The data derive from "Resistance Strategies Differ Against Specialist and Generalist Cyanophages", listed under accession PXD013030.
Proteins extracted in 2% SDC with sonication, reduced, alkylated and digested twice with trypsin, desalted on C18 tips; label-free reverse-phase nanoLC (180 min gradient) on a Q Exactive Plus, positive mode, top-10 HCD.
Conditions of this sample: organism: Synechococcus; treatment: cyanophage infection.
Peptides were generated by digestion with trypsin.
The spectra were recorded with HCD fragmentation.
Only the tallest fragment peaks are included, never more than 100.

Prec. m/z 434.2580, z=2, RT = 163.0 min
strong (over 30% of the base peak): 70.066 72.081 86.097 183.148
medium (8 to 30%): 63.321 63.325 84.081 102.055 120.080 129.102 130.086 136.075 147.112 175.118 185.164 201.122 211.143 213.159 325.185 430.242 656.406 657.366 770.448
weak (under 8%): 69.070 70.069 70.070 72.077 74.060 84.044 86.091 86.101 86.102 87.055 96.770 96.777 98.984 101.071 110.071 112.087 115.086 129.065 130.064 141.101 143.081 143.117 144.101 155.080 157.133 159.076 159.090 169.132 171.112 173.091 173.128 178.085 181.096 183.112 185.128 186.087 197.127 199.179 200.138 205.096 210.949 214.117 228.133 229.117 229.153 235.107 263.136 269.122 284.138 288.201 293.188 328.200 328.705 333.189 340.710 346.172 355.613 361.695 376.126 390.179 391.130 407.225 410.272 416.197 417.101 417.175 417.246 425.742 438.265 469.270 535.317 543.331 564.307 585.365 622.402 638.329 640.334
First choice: PLNLPWK
Conf.: 99%
Alternatives: nothing close
Mods: none | Elemental formula: C43H66N10O9 | Calculated monoisotopic mass: 866.5014 Da | Intensity explained: 53% | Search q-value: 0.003 | Termini: one end was not made by the enzyme | Order not fixed by the main ion series: none
Fragment annotation: 147.112 (y1+); 333.189 (y2+); 430.242 (y3+); 543.331 (y4+); 657.366 (y5+); 770.448 (y6+); 211.143 (b2+); 325.185 (b3+); 438.265 (b4+); 535.317 (b5+); 129.102 (y1-H2O+); 130.086 (y1-NH3+); 640.334 (y5-NH3+); 183.148 (a2+); 410.272 (a4+); 425.742 (p-NH3++); 200.138 (internal LN-CO); 228.133 (internal LN); 284.138 (internal PW); 70.066 (immonium P); 84.081 (immonium K-NH3); 86.097 (immonium L/I); 87.055 (immonium N); 159.090 (immonium W)